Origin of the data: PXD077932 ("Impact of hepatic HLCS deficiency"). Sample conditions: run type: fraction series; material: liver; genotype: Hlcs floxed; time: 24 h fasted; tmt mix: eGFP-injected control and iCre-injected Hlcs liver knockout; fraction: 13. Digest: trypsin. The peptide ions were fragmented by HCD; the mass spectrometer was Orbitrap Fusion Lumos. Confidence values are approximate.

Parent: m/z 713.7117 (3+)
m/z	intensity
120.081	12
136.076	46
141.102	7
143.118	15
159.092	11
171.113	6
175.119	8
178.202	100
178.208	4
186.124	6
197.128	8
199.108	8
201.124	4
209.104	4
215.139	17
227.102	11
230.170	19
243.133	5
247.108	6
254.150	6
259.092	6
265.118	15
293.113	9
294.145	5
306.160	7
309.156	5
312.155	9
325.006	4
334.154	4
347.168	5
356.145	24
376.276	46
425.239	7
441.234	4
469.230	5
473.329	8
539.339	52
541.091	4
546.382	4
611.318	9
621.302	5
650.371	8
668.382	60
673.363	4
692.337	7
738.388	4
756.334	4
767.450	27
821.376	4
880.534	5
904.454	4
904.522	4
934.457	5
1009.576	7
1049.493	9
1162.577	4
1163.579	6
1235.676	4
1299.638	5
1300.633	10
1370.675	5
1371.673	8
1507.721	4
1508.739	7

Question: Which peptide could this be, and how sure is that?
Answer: EISLWFQPEELVEYK(tmt) (firm)

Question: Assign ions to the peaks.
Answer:
- y(3), 668.382
- y(2), 539.339
- y(1), 376.276
- immonium Y, 136.076
- y(4), 767.450
- internal PEE, 356.145
- tag ion, 230.170
- a(2), 215.139
- internal EY-CO, 265.118
- immonium F, 120.081
- immonium W, 159.092
- internal PE, 227.102
- internal EY, 293.113
- b(3)-H2O, 312.155
- b(5)-H2O, 611.318
- internal PE-CO, 199.108
- y(3)-H2O, 650.371
- y(6), 1009.576
- b(4)-H2O, 425.239
- internal WF-CO, 306.160
- internal EE, 259.092
- y(5), 880.534
- b(2), 243.133
- internal PEEL, 469.230
- b(7), 904.454
- internal IS, 201.124
- y(9)-H2O^2+, 673.363
- internal WF, 334.154
- y(8), 1235.676

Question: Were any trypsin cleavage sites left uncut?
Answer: Missed sites: 0.

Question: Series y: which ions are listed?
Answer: y1, y2, y3, y4, y5, y6 and y8.

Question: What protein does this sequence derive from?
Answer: Nucleoside diphosphate kinase A (Nme1, P15532), residues 129 to 143.

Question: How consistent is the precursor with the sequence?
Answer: Taking 713.7119 as the calculated m/z, the error equals -0.3 ppm.